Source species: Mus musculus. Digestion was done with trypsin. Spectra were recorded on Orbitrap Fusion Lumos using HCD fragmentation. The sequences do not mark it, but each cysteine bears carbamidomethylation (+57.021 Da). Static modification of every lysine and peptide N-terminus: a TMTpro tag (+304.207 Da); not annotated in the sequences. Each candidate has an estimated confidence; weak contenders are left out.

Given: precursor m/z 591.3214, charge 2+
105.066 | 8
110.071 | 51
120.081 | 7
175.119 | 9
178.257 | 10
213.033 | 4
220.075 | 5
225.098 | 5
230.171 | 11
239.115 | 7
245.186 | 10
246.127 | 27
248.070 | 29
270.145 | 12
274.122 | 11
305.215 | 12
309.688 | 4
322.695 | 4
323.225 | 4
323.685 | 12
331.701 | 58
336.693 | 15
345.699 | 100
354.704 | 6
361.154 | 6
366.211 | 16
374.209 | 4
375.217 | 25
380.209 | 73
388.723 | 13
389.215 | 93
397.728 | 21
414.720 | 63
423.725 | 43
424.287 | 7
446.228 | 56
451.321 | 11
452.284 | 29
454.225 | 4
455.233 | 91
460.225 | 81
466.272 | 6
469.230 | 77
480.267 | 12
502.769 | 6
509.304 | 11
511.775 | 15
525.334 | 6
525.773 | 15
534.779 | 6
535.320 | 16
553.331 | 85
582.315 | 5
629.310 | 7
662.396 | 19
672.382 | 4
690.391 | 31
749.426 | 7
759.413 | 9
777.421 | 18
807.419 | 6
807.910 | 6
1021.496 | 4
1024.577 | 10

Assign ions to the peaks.
y2 +LL = 245.186 | y5 +HSC = 629.310 | b1 +F = 452.284 | b2 +T = 553.331 | b3 +H = 690.391 | b4 +S = 777.421 | b4(2+) = 389.215 | b5(2+) +C = 469.230 | b6(2+) +L = 525.773 | b2-H2O = 535.320 | b3-H2O = 672.382 | b4-H2O = 759.413 | b4-H2O(2+) = 380.209 | b5-H2O(2+) = 460.225 | a1 = 424.287 | a2 = 525.334 | a3 = 662.396 | a4 = 749.426 | p-H2O(2+) = 582.315 | internal SC-CO = 220.075 | internal HS = 225.098 | internal TH = 239.115 | internal CL-CO = 246.127 | internal SC = 248.070 | internal CL = 274.122 | internal SCL = 361.154 | immonium H = 110.071 | immonium F = 120.081 | whole tag = 305.215

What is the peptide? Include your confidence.
FTHSCLL
Probability correct: 98%

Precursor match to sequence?
Theory gives m/z 591.3190; the error is then +4.0 ppm.

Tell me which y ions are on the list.
y2 and y5.